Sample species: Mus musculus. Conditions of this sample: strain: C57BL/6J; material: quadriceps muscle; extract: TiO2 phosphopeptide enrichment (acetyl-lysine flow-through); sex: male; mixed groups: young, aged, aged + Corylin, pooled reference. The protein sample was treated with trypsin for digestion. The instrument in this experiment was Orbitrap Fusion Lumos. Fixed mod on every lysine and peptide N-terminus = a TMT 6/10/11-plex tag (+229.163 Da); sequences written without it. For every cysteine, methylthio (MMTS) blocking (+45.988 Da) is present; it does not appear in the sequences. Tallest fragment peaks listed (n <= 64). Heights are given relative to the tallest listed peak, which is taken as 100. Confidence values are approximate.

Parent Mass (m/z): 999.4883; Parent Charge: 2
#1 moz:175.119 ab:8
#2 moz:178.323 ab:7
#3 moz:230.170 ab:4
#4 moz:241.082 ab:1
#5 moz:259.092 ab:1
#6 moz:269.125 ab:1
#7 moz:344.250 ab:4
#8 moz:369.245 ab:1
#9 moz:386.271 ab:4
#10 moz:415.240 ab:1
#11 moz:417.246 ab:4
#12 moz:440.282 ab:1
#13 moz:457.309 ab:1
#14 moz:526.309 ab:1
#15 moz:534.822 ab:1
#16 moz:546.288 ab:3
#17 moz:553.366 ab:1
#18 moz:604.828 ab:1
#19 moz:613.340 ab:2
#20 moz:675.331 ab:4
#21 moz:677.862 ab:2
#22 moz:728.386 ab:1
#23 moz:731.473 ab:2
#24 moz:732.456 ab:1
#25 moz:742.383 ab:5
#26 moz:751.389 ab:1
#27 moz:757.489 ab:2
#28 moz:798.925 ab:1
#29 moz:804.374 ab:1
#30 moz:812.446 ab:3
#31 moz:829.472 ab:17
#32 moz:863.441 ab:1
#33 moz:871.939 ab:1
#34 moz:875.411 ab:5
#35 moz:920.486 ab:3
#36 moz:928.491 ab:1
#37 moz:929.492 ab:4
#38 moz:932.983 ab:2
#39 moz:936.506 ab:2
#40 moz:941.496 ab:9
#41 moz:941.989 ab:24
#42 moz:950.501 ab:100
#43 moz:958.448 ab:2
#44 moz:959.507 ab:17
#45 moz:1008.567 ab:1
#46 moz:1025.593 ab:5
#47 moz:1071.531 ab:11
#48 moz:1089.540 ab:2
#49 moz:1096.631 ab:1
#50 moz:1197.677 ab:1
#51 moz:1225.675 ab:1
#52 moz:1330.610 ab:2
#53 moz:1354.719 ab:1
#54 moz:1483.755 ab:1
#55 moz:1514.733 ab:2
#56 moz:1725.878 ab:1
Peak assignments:
175.119: y1
417.246: y3
546.288: y4
675.331: y5
804.374: y6
875.411: y7
386.271: b1
457.309: b2
829.472: b6
958.448: y8-98
1071.531: y9-98
1330.610: y12-98
1514.733: y14-98
440.282: b2-17
553.366: b3-17
812.446: b6-17
1025.593: b8-98
1096.631: b9-98
1225.675: b10-98
613.340: b10-98^2
1354.719: b11-98
677.862: b11-98^2
1483.755: b12-98
742.383: b12-98^2
798.925: b13-98^2
1725.878: b14-98
863.441: b14-98^2
950.501: precursor-98^2
241.082: int(EE-18)
259.092: int(EE)
230.170: intact tag
Putative peptide: RAISGDLT[Phospho]AEEELER
Match confidence: confident
Chemical formula: C77[13C]4H138N22[15N]O33P; Explained intensity: 68%; Backbone bonds with an ion: 9 of 14; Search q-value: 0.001; Protein match: Voltage-dependent L-type calcium channel subunit alpha-1S (Cacna1s, Q02789); Organism: Mus musculus